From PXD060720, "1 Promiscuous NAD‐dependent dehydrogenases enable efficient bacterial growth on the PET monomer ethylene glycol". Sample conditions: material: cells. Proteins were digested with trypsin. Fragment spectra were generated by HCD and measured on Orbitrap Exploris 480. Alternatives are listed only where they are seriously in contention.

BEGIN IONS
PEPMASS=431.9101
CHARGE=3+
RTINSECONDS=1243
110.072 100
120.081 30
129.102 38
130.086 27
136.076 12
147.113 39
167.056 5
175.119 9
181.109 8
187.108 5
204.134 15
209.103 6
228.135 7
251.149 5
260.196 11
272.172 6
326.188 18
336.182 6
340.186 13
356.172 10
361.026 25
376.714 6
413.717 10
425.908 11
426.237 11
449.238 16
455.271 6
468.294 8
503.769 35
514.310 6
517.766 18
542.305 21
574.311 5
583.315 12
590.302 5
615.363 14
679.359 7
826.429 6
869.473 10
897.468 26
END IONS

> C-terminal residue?
K (lysine).

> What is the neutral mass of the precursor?
Taking the proton mass 1.00728 off the m/z and then multiplying by 3 gives 1292.708 Da.

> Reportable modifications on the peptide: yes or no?
Modifications to report: none.

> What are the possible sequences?
RLQGSHFAHLK 99%

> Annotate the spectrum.
y1 at 147.113, y2 at 260.196, y4 at 468.294, y5 at 615.363, y6^2 at 376.714, b4 at 455.271, b5 at 542.305, b6 at 679.359, b6^2 at 340.186, b7 at 826.429, b7^2 at 413.717, b8 at 897.468, b8^2 at 449.238, b9^2 at 517.766, b10^2 at 574.311, y1-H2O at 129.102, y1-NH3 at 130.086, y9-H2O^2 at 503.769, a5 at 514.310, a8 at 869.473, precursor-H2O^3 at 425.908, precursor-NH3^3 at 426.237, internal AH-CO at 181.109, internal AH at 209.103, internal HL at 251.149, internal HFA at 356.172, immonium H at 110.072, immonium F at 120.081

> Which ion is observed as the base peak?
The ion observed at m/z 110.072 is immonium H. It represents the immonium ion of histidine.

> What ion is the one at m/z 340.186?
The ion observed at m/z 340.186 is b6^2. It represents the first 6 residues (RLQGSH), charge 2+.

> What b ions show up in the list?
b4, b5, b6, b7, b8, b9 and b10.

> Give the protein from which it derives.
Crotonyl-CoA reductase (Pden_3873, A1B8U5), residues 352 to 362.